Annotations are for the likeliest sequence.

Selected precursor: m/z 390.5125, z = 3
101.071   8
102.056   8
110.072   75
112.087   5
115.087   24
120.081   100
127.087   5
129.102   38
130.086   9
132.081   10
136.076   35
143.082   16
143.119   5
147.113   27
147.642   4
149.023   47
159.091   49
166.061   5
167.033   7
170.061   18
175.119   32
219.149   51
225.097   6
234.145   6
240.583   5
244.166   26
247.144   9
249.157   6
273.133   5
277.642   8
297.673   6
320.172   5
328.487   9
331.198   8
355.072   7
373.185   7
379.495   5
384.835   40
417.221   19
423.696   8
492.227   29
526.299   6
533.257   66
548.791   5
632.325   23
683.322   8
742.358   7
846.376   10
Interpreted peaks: y_1 (175.119) | y_3 (417.221) | y_4++ (277.642) | y_5 (683.322) | y_6++ (423.696) | y_7++ (492.227) | y_7+++ (328.487) | prec-NH3+++ (384.835) | imm Q (101.071) | imm E (102.056) | imm H (110.072) | imm R-NH3 (112.087) | imm Y (136.076) | imm W (159.091)
Best candidate: WHYEHQNR (confidence 99%)
Monoisotopic mass: 1168.5162 Da; Intensity explained: 36%; Bond coverage: 6 of 7; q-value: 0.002; From protein: Neurobeachin (Nbea, Q9EPN1); Residues: 2928-2935; Protein's organism: Mus musculus; Neutral mass: 1168.516 Da

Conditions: Derived from Mus musculus. The sample: material: brain. Enzymatic digestion was performed using trypsin. Mass spectrometer: Q Exactive.